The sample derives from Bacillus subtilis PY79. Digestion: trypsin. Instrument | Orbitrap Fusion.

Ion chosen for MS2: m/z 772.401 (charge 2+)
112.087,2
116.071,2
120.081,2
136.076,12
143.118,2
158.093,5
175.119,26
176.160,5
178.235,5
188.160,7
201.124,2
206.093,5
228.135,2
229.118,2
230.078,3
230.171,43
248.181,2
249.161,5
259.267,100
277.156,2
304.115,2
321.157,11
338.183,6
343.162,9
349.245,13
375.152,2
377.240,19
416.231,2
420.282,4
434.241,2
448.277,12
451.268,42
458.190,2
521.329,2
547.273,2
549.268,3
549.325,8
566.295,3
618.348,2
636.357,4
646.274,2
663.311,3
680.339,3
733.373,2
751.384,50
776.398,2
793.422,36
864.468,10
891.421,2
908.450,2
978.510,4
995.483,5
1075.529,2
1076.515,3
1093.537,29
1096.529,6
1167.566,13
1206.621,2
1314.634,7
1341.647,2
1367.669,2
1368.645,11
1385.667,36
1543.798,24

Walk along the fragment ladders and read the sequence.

The precursor at m/z 772.401, charge 2+, has a neutral mass of 1542.787 Da.

We read the y series from the C-terminus, starting from water plus a proton (19.018):
y1 175.119: +156.101 = R
y2 338.183: +163.064 = Y
y3 451.268: +113.085 = L/I
y4 566.295: +115.027 = D
y5 680.339: +114.044 = N
y6 793.422: +113.083 = L/I
y7 908.450: +115.028 = D
y8 995.483: +87.033 = S
y9 1096.529: +101.046 = T
y10 1167.566: +71.037 = A
From: last y ion; to: whole peptide (MH+); difference: 376.23 = F with the terminal +229.16

Start at 1.007 (a proton) and follow the b series from the N-terminus:
b1 377.240: +376.233 = F with the terminal +229.16
b2 448.277: +71.037 = A
b3 549.325: +101.048 = T
b4 636.357: +87.032 = S
b5 751.384: +115.027 = D
b6 864.468: +113.084 = L/I
b7 978.510: +114.042 = N
b8 1093.537: +115.027 = D
b9 1206.621: +113.084 = L/I
Taking water and the last b ion from MH+ leaves 319.16 = possibly R + Y (order not shown)

[+229.1629]-FATSDLNDLYR, calculated mass 1542.788 Da, is the peptide that was matched. Telling L from I takes more than these masses.

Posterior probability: 0.99
Ions assigned: 751.38 (b_5), 230.17 (cleaved tag), 451.27 (y_3), 793.42 (y_6), 1093.54 (b_8), 175.12 (y_1), 1543.80 (p), 377.24 (b_1), 349.25 (a_1), 1167.57 (y_10), 136.08 (imm(Y)), 448.28 (b_2), 321.16 (y_2-NH3), 864.47 (b_6), 343.16 (DLN internal), 549.33 (b_3), 338.18 (y_2), 1096.53 (y_9), 158.09 (y_1-NH3), 995.48 (y_8), 249.16 (LY-CO internal), 636.36 (b_4), 978.51 (b_7), 420.28 (a_2), 566.30 (y_4), 663.31 (y_5-NH3), 1076.52 (b_8-NH3), 230.08 (ND internal), 680.34 (y_5), 549.27 (y_4-NH3), 434.24 (y_3-NH3), 776.40 (y_6-NH3), 733.37 (b_5-H2O), 375.15 (ATSD internal), 908.45 (y_7), 521.33 (a_3), 201.12 (DL-CO internal), 1206.62 (b_9), 229.12 (DL internal), 228.14 (LN internal), 304.12 (TSD internal), 1075.53 (b_8-H2O), 891.42 (y_7-NH3), 120.08 (imm(F)), 618.35 (b_4-H2O), 277.16 (LY internal), 458.19 (DLND internal), 112.09 (imm(R-NH3))